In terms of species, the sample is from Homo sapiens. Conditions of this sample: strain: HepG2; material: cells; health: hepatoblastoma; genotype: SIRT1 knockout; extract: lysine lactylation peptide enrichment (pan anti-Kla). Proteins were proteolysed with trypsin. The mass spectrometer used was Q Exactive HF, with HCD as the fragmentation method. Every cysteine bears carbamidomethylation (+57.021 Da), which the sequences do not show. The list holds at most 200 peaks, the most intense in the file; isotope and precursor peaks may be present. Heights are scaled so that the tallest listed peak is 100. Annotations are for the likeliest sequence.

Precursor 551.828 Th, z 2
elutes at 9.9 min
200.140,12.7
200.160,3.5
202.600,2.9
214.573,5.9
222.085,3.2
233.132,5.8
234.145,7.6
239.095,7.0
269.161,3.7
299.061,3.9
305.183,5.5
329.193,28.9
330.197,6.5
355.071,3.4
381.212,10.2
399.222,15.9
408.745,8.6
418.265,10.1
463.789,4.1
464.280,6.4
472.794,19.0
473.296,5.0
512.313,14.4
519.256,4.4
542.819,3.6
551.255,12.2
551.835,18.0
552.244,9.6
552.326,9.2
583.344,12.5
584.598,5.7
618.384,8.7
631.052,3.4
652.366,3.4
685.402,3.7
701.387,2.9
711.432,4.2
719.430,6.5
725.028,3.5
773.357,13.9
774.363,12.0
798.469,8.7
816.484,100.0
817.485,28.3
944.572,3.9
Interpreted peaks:
234.145  y2
305.183  y3
418.265  y4
618.384  y5
719.430  y6
816.484  y7
408.745  y7(2+)
944.572  y8
472.794  y8(2+)
798.469  b7
463.789  y8-18(2+)
464.280  y8-17(2+)
269.161  b3-18
542.819  precursor-18(2+)
200.140  internal AK
381.212  internal PTK[+72.0211]-18
399.222  internal PTK[+72.0211]
583.344  internal PTK[+72.0211]LA
473.296  y8(2+)+i
817.485  y7+i
Potential peptides:
1. SAKPTK[+72.0211]LASK (75%)
Precursor neutral mass: 1101.641 Da